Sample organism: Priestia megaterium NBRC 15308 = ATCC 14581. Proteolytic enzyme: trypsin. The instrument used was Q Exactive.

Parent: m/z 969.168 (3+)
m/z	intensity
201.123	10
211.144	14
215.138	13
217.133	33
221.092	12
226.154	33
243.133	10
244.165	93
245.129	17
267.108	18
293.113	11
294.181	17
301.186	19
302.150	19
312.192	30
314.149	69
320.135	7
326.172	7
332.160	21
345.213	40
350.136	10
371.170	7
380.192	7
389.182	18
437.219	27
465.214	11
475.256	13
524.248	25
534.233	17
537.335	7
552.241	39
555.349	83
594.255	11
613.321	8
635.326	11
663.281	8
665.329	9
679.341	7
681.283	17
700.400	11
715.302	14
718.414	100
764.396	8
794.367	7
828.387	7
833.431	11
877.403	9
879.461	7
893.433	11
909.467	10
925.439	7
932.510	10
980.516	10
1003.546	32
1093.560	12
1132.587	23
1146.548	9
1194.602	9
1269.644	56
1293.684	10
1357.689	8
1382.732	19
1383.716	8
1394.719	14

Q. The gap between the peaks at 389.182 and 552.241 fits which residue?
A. Observed difference: 163.059. Matching residue: tyrosine (Y). Residue mass: 163.063.

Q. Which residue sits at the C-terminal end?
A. K = lysine.

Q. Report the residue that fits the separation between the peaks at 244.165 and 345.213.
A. Delta = 101.048; match: threonine (T) (residue mass 101.048).

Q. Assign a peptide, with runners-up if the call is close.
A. SPFGYELTVTSLEVIHEAVDYPITPK
Probability: 0.99

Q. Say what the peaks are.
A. {"y2": 244.165, "y3": 345.213, "y5": 555.349, "y6": 718.414, "y8": 932.510, "y9": 1003.546, "y10": 1132.587, "y11": 1269.644, "y11²⁺": 635.326, "y12": 1382.732, "b3": 332.160, "b4": 389.182, "b5": 552.241, "b6": 681.283, "b7": 794.367, "y2-H2O": 226.154, "y5-H2O": 537.335, "y6-H2O": 700.400, "b3-H2O": 314.149, "b4-H2O": 371.170, "b5-H2O": 534.233, "b6-H2O": 663.281, "b8-H2O": 877.403, "a5": 524.248, "int TV": 201.123, "int PI": 211.144, "int LT": 215.138, "int PF-CO": 217.133, "int GY": 221.092, "int EL": 243.133, "int PF": 245.129, "int HE": 267.108, "int YE": 293.113, "int PIT-H2O": 294.181, "int PFG": 302.150, "int PIT": 312.192, "int GYE": 350.136, "int IHE": 380.192, "int PFGY": 465.214, "int YPIT": 475.256, "int PFGYE": 594.255}

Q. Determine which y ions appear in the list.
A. y2, y3, y5, y6, y8, y9, y10, y11 and y12.

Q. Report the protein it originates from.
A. Asparagine--tRNA ligase (asnS, A0A0B6AUY3), residues 81 to 106.

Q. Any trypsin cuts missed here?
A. No missed cleavages.

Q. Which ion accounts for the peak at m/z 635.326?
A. The ion observed at m/z 635.326 is y11²⁺. It represents the last 11 residues (HEAVDYPITPK), charge 2+.